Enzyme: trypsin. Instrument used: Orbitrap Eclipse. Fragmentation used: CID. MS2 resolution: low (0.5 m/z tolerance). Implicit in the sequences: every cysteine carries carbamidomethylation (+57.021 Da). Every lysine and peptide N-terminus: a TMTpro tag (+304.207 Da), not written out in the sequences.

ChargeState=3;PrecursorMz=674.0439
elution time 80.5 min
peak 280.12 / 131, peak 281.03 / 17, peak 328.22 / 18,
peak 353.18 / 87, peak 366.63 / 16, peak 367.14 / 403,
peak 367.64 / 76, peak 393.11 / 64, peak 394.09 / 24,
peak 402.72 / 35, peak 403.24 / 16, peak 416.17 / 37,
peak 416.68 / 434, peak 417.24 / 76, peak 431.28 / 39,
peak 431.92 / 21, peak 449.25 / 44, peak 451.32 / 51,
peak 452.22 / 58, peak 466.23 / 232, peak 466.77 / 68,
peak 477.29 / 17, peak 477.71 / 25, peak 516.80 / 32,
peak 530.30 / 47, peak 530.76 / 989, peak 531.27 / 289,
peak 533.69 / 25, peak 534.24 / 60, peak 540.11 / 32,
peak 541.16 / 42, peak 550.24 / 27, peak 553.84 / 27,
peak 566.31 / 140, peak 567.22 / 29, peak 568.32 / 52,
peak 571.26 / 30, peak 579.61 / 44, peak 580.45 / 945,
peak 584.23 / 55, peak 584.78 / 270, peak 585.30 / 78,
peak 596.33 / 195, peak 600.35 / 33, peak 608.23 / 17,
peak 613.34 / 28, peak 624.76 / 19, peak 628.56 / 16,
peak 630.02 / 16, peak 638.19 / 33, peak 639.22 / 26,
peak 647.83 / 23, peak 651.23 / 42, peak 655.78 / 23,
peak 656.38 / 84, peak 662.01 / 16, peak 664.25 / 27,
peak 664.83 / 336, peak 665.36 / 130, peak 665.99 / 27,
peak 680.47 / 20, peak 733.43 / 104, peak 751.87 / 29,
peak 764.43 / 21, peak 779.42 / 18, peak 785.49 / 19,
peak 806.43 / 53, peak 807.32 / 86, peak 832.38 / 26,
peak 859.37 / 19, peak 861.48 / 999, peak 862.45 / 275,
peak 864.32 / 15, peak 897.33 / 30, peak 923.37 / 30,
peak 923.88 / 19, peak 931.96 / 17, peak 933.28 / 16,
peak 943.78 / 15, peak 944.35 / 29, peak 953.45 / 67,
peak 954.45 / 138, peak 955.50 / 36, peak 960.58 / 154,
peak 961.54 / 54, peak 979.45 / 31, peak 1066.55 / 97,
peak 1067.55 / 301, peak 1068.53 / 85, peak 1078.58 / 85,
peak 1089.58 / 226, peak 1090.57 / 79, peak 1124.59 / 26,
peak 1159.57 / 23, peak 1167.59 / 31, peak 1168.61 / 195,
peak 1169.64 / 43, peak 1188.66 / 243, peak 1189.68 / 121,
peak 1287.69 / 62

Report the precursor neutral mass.
2019.110 Da, which is the difference m/z − 1.00728 multiplied by 3.

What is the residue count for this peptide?
Number of residues: 15.

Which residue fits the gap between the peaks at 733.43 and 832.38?
The separation is 98.95, consistent with valine (V) at residue mass 99.07.

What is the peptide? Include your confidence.
AGYHVVEVPITFVER
Assignment confidence: secure, 99%
Could also be: n/a

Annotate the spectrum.
b4++ = 367.14 | y3 = 403.24 | b5++ = 416.68 | y7++ = 431.28 | b6++ = 466.23 | b7++ = 530.76 | y4 = 550.24 | a3 = 568.32 | b8++ = 580.45 | b3 = 596.33 | b4 = 733.43 | y6 = 764.43 | b5 = 832.38 | y7 = 861.48 | y7 isotope = 862.45 | y8 = 960.58 | y8 isotope = 961.54 | y9 = 1089.58 | y9 isotope = 1090.57 | b8 = 1159.57 | y10 = 1188.66 | y10 isotope = 1189.68 | y11 = 1287.69

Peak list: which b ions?
b3, b4, b5, b6, b7 and b8.

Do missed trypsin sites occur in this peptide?
No missed cleavages.

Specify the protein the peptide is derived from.
Dolichol-phosphate mannosyltransferase in lipid-linked oligosaccharide synthesis cluster (KY5_1165c, A0A291Q3T4), residues 212 to 226.